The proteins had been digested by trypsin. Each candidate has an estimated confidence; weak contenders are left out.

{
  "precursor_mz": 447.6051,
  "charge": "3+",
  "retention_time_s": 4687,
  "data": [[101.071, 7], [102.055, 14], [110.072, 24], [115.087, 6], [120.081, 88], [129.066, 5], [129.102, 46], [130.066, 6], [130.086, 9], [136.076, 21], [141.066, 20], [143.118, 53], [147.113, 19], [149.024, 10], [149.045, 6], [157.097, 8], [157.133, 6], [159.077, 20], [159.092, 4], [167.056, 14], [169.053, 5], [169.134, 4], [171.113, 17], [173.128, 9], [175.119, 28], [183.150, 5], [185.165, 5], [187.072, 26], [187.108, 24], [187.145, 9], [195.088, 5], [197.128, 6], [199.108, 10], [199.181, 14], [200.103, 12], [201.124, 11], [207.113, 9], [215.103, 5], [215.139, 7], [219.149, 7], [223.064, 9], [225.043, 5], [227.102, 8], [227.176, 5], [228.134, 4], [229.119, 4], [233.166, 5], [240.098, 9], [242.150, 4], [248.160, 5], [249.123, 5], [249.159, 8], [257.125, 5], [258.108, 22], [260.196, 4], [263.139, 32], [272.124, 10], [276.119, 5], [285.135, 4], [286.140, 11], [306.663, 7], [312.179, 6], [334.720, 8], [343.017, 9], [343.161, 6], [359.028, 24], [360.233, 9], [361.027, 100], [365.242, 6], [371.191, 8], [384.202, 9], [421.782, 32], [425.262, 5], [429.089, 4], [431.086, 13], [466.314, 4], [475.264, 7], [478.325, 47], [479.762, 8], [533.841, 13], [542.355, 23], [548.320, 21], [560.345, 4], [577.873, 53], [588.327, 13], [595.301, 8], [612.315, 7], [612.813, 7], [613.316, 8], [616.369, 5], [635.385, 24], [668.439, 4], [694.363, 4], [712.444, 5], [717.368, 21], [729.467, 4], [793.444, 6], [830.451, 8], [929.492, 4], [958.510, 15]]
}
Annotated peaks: imm(Q) = 101.071 | a2 = 159.077 | y1 = 175.119 | b2 = 187.072 | b3-H2O = 240.098 | b3 = 258.108 | y6++ = 365.242 | y7++ = 421.782 | y8++ = 478.325 | y9-NH3++ = 533.841 | y9++ = 542.355 | y10++ = 577.873 | y11++ = 635.385 | y6-NH3 = 712.444 | y6 = 729.467
Peptide matches:
#1 ADAQIITLALRR | confident
Modified residues: none
Elemental formula: C58H105N19O17
Monoisotopic mass: 1339.7936 Da
Precursor mass error: -0.1 ppm
Matched intensity: 24%
Precursor neutral mass: 1339.793 Da